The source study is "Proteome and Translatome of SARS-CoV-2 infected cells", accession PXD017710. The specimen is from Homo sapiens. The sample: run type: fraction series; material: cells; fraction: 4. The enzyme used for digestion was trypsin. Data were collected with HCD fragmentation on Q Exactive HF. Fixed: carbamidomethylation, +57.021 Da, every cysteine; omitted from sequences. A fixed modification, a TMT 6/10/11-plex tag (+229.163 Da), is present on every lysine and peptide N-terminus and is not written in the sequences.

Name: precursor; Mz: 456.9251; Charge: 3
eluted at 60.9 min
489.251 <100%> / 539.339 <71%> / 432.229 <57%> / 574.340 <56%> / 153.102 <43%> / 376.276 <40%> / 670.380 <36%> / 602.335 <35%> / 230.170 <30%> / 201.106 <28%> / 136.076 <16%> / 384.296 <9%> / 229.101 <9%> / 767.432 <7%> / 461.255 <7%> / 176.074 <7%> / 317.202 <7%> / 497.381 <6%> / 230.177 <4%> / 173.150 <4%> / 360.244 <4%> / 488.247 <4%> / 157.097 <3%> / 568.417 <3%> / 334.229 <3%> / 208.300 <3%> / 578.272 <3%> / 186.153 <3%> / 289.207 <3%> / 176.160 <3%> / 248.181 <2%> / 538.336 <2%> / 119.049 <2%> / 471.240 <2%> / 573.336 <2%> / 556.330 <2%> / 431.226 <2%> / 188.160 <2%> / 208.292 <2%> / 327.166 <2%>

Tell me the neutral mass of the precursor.
Evaluating 3 × (m/z − 1.00728) gives 1367.753 Da.

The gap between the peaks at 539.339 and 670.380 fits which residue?
Observed 131.041, residue mass 131.040, matched to methionine (M).

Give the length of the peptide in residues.
The peptide has 8 residues.

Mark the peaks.
376.276 y_1
539.339 y_2
670.380 y_3
767.432 y_4
317.202 b_1
432.229 b_2
489.251 b_3
602.335 b_4
471.240 b_3-H2O
289.207 a_1
461.255 a_3
574.340 a_4
201.106 int. PM-CO
229.101 int. PM
136.076 imm Y
230.170 whole tag

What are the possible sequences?
SDGIPMYK (prob. 0.99)

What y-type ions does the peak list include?
y1, y2, y3 and y4.

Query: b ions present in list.
b1, b2, b3 and b4.

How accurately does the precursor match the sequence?
Calc. m/z 456.9248, error +0.7 ppm.

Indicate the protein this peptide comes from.
Testin (TES, Q9UGI8), residues 81 to 88.